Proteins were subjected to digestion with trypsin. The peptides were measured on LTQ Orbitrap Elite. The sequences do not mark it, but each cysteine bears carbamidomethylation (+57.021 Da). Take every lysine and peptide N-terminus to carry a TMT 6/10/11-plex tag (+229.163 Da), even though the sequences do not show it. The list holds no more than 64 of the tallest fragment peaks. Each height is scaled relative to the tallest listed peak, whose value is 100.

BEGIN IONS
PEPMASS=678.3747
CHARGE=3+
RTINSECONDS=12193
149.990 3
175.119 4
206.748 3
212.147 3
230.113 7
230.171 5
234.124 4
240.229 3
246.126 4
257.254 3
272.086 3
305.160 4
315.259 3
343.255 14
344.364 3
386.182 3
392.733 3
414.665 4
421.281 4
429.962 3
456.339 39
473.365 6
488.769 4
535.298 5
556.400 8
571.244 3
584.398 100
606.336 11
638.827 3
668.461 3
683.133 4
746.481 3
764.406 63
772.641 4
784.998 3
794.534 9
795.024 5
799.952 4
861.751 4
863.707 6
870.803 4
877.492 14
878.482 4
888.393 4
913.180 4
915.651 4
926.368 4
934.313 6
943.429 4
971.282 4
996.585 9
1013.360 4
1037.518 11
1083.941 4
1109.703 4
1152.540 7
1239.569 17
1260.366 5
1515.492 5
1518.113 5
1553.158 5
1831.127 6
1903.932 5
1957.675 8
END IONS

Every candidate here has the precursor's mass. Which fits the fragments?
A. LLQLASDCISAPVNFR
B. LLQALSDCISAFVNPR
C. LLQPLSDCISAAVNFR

C, that is, LLQPLSDCISAAVNFR. Compare the matched b and y ions: 5 for A, 4 for B and 13 for C.

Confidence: secure
Fragment matches: 175.119 y1, 230.113 internal SAA, 230.171 whole tag, 305.160 y2-NH3, 315.259 a1, 343.255 b1, 456.339 b2, 535.298 y4, 556.400 a3, 584.398 b3, 606.336 y5, 764.406 y7, 794.534 b5, 877.492 y8, 996.585 b7, 1037.518 y9, 1152.540 y10, 1239.569 y11